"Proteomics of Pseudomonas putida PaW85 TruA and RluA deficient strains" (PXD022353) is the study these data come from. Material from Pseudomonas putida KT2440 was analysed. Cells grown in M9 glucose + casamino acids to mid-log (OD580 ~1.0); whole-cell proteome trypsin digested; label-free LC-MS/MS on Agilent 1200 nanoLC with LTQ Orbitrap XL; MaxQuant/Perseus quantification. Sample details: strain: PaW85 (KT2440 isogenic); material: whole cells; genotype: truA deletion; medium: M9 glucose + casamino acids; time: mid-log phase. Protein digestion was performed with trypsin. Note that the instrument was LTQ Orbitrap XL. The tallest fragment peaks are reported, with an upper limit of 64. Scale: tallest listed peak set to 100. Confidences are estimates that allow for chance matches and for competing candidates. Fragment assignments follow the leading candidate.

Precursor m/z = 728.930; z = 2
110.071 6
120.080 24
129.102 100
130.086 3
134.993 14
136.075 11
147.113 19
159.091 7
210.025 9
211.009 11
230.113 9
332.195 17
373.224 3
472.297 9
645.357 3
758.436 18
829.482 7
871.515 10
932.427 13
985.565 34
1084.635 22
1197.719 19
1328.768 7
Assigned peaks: 147.113 (y1 +K); 829.482 (y8); 985.565 (y10 +GV); 1084.635 (y11 +V); 1197.719 (y12 +L); 1328.768 (y13 +M); 373.224 (b3 +KML); 472.297 (b4 +V); 129.102 (y1-H2O); 130.086 (y1-NH3)
Rank 1: KMLVGVNVLADAVK
Certainty: very likely
PTMs: none
Chemical formula: C65H117N17O18S
Calculated monoisotopic mass: 1455.8483 Da
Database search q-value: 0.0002
Observed mass: 1455.845 Da
Residues the ladder does not order: G5-V6, N7-V13